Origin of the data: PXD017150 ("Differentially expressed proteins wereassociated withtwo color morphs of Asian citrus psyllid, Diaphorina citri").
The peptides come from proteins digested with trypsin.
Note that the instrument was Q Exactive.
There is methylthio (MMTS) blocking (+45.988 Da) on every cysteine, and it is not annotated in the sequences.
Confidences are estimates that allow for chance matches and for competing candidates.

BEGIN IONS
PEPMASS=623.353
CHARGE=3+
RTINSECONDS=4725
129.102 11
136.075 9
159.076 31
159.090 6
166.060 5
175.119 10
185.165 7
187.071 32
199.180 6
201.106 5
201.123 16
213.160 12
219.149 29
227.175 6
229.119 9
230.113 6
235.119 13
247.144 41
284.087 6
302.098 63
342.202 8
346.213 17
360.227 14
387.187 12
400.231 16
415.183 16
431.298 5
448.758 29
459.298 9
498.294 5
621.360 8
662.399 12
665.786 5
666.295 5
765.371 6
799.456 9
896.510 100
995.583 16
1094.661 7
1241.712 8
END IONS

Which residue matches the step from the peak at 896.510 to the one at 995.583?
Spacing 99.073 -> valine (V), residue mass 99.068.

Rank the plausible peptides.
  DADILVFVVPHQFIVR (99%)

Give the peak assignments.
159.076	a2
175.119	y1
185.165	internal LV-CO
187.071	b2
199.180	internal IL-CO
201.123	internal DI-CO
213.160	internal LV
219.149	internal VF-CO
227.175	internal IL
229.119	internal DI
235.119	internal PH
247.144	internal VF
284.087	b3-H2O
302.098	b3
342.202	internal DIL
346.213	internal VFV
360.227	internal LVF
387.187	a4
400.231	y6++
415.183	b4
448.758	y7++
459.298	internal LVFV
498.294	y8++
621.360	y10++
662.399	y5
799.456	y6
896.510	y7
995.583	y8
1241.712	y10